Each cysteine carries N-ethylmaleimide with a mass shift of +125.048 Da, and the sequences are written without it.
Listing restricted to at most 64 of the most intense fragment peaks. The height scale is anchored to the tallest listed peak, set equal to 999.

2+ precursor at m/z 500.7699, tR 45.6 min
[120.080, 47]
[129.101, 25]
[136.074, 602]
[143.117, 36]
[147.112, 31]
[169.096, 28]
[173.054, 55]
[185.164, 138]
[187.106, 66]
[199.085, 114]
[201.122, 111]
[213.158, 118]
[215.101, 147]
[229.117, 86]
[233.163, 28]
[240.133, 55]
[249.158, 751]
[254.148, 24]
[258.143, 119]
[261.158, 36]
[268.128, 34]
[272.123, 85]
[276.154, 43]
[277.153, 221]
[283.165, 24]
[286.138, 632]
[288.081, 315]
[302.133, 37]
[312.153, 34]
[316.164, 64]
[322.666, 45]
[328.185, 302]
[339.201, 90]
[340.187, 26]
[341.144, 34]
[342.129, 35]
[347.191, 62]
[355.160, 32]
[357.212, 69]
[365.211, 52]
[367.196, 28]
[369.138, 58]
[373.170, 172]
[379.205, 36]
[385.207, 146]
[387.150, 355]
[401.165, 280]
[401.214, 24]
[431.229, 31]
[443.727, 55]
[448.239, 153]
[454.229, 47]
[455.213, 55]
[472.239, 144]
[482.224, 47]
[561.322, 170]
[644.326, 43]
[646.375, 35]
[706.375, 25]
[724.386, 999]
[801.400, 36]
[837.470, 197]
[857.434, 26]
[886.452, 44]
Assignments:
y1+	147.112
y2+	276.154
y3+	347.191
y4+	448.239
y5+	561.322
y6+	724.386
y7+	837.470
b2+	277.153
y1-H2O+	129.101
y2-H2O+	258.143
y6-H2O+	706.375
a2+	249.158
int(TAE)	302.133
imm(Y)	136.074
Likeliest peptide: YLYLTAEK [confident, 99%]
Mods: none | Formula: C48H73N9O14 | Calculated mass: 999.5277 Da | Mass error: -2.4 ppm | Neutral mass: 999.525 Da | Order not fixed by the main ion series: none

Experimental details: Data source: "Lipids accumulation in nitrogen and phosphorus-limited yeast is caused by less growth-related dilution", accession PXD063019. The study's record names Yarrowia lipolytica and Rhodotorula toruloides. Sample conditions: strain: IFO0880; material: cells; method: label-free data-dependent acquisition, Orbitrap Fusion Lumos. Protein cleavage by trypsin. Spectra were acquired by HCD fragmentation.